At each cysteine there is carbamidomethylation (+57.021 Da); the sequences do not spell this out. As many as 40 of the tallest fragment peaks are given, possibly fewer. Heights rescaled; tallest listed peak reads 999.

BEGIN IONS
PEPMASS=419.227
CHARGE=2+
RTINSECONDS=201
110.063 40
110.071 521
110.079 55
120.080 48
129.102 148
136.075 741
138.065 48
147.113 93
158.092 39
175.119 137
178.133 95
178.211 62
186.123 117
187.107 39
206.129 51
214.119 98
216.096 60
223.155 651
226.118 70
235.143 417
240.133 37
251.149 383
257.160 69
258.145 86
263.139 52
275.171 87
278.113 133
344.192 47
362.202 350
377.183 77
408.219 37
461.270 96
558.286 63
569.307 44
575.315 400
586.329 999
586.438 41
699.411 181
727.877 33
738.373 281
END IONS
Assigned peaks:
- 129.10: y1-H2O
- 136.08: imm Y
- 147.11: y1
- 235.14: a2
- 257.16: y2-H2O
- 258.15: y2-NH3
- 263.14: b2
- 275.17: y2
- 344.19: y3-H2O
- 362.20: y3
- 377.18: b3
- 461.27: y4
- 558.29: y5-NH3
- 575.32: y5
- 738.37: y6
Proposed sequence: VYNVSQK (prob. 0.99)
Modifications: none
Calculated monoisotopic mass: 836.4392 Da
Intensity explained: 43%
Bonds covered: 6 of 6
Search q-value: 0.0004
Order not shown by the fragments: none

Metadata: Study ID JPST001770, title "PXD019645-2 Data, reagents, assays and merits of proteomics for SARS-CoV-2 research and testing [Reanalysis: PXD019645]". The study provides deep-scale proteomes of cell lines used in SARS-CoV-2 research (Calu-3, Caco-2, ACE2-transfected A549 and Vero E6) and follows proteome changes in Vero E6 cells on viral infection. It also builds spectral libraries for DIA and PRM assays of SARS-CoV-2 proteins. Digestion of the proteins employed trypsin. Instrument: Orbitrap Fusion Lumos.